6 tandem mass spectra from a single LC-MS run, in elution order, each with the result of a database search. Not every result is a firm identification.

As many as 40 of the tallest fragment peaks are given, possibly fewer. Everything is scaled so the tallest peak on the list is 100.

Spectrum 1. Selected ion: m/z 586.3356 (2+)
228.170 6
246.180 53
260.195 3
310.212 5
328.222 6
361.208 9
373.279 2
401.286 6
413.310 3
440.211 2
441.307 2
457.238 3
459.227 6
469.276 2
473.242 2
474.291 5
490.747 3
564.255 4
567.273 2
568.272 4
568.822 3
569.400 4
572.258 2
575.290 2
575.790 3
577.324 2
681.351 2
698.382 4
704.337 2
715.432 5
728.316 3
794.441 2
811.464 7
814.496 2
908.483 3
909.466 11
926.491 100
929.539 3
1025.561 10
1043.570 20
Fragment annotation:
b8	926.49
y2	246.18
y9	1043.57
b8-NH3	909.47
b9	1025.56
y3	361.21
b7	811.46
y2-H2O	228.17
y6	715.43
y4	474.29
b6	698.38
b5-NH3	568.27
b4	457.24
b8-H2O	908.48
b6-NH3	681.35
y7	814.50
b4-NH3	440.21
b7-NH3	794.44
Proposed sequence: KN[+0.9840]NVQIIDVK
Match probability: 0.55
Competing matches: KNN[+0.9840]VQIIDVK (0.40)
Too few site-determining ions to place the modification firmly.
Measured neutral mass: 1170.657 Da

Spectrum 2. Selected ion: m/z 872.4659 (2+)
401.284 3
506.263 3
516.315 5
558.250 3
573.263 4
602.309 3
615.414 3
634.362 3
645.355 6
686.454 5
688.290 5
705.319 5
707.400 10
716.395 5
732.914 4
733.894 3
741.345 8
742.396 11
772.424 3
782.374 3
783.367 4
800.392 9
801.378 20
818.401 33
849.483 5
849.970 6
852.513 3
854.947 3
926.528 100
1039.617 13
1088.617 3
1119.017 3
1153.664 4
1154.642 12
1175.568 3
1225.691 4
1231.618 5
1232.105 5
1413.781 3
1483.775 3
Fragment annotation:
y8	926.53
b8	818.40
b8-NH3	801.38
y9	1039.62
y10	1154.64
y14(2+)	742.40
b8-H2O	800.39
y5	645.36
b7	705.32
b7-NH3	688.29
y6	716.40
y4	516.32
b6-NH3	573.26
y11	1225.69
y14	1483.78
Proposed sequence: IFSGNAN[+0.9840]IPLAEEIVR
Match probability: 0.85
Competing matches: IFSGN[+0.9840]ANIPLAEEIVR (0.10)
Too few site-determining ions to place the modification firmly.
Monoisotopic mass: 1742.9203 Da
Explained intensity: 70%
Measured neutral mass: 1742.917 Da
Order not shown by the fragments: I1-F2, S3-N5, P9-L10, E13-R16

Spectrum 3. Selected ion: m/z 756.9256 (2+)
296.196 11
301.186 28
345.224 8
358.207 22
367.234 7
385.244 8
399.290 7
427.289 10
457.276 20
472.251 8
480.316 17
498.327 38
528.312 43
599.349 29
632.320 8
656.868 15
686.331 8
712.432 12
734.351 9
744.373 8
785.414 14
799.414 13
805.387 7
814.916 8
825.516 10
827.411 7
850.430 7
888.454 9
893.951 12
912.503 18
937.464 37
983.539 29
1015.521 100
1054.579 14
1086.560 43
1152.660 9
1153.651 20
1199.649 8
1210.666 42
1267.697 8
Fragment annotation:
y6	528.31
b13	1210.67
y7	599.35
b10	983.54
y3	301.19
y4	358.21
y5	457.28
b12	1153.65
b9	912.50
b11	1054.58
b8	799.41
y8	712.43
y9	825.52
b14	1267.70
b7	686.33
Proposed sequence: ALDSEAVLLAAVGGPK at M+2
Match probability: 0.99
Monoisotopic mass: 1509.8403 Da
Explained intensity: 43%
Measured neutral mass: 1511.837 Da (M+2 peak)
Order not shown by the fragments: A1-V7, P15-K16

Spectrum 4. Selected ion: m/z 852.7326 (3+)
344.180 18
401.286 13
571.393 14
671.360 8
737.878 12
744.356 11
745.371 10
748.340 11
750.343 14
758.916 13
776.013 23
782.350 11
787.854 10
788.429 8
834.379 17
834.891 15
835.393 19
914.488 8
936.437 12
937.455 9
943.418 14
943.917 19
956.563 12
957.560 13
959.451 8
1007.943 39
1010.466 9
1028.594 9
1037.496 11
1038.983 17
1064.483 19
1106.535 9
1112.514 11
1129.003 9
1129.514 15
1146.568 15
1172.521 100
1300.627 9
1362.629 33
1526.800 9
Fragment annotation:
y20(2+)	1172.52
y17(2+)	1007.94
y16(2+) isotope	943.92
y18(2+)	1064.48
y14(2+)	834.38
y19(2+) isotope	1129.51
y16(2+)	943.42
y12(2+)	748.34
y19(2+)	1129.00
b6	671.36
Proposed sequence: VLSQ[+0.9840]IESMTAGYSDMKEYFVEK
Match probability: 0.90
Monoisotopic mass: 2555.1811 Da
Explained intensity: 40%
Measured neutral mass: 2555.176 Da
Order not shown by the fragments: V1-L2, S7-M8, T9-A10, G11-K22

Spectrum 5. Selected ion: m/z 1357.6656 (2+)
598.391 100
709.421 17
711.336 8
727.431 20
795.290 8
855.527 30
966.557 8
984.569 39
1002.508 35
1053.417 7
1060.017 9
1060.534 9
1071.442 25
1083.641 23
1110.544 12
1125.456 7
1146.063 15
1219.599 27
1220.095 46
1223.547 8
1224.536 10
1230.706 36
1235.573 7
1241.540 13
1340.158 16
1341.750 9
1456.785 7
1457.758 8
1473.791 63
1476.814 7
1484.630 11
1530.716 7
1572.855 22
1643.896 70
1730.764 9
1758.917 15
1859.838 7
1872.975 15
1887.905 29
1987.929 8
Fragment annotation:
y6	598.39
y15	1643.90
y13	1473.79
y22(2+) isotope	1220.10
y9	984.57
y11	1230.71
y18(2+)	1002.51
y8	855.53
y22(2+)	1219.60
b9	1071.44
y10	1083.64
y14	1572.86
y7	727.43
y7-H2O	709.42
y17	1872.98
y16	1758.92
y21(2+)	1146.06
b11	1241.54
y20(2+)	1110.54
b13	1484.63
b11-NH3	1224.54
y12-H2O	1341.75
b15	1730.76
y19(2+)	1060.02
b11-H2O	1223.55
b6	711.34
y9-H2O	966.56
b17	1987.93
y13-NH3	1456.79
b9-H2O	1053.42
b10-NH3	1125.46
Proposed sequence: YIFATDMNDAVNQ[+0.9840]FVEKEPGVVVK
Match probability: 0.85
Competing matches: YIFATDMNDAVN[+0.9840]QFVEKEPGVVVK (0.15)
Too few site-determining ions to place the modification firmly.
Monoisotopic mass: 2713.3309 Da
Explained intensity: 88%
Measured neutral mass: 2713.317 Da
Order not shown by the fragments: Y1-I2, N12-Q13, P19-K24

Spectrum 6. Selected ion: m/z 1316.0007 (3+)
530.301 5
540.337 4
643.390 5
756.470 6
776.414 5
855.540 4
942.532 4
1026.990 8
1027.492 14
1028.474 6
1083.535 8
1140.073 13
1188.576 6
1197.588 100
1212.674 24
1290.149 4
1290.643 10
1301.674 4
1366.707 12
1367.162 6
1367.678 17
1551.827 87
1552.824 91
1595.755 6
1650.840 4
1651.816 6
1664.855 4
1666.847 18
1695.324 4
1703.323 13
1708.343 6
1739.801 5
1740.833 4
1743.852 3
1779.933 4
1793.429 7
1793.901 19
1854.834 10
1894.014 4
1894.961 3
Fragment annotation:
b21(2+)	1197.59
y14 isotope	1552.82
y14	1551.83
y11	1212.67
y15	1666.85
b18(2+) isotope	1027.49
b20(2+)	1140.07
y30(2+)	1703.32
b12	1366.71
y23(2+) isotope	1290.64
b18(2+)	1026.99
b19(2+)	1083.54
y7	756.47
b21-H2O(2+)	1188.58
b29(2+)	1651.82
b30(2+)	1708.34
b24(2+)	1367.16
y5	530.30
y14(2+)	776.41
y6	643.39
y8	855.54
b14	1650.84
y23(2+)	1290.15
b5	540.34
y16	1779.93
b31(2+)	1743.85
Proposed sequence: LLEAIPEKEVEDFHSAEDLLDPQNPMEVLLAVGQR at M+1
Match probability: 0.90
Monoisotopic mass: 3943.9877 Da
Explained intensity: 83%
Measured neutral mass: 3944.980 Da (M+1 peak)
Order not shown by the fragments: L1-I5, P6-D12, F13-H14, S15-D18, P22-N24, P25-E27, V32-R35

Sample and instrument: Digested with trypsin. Fragment spectra were generated by CID and measured on LTQ Orbitrap Velos.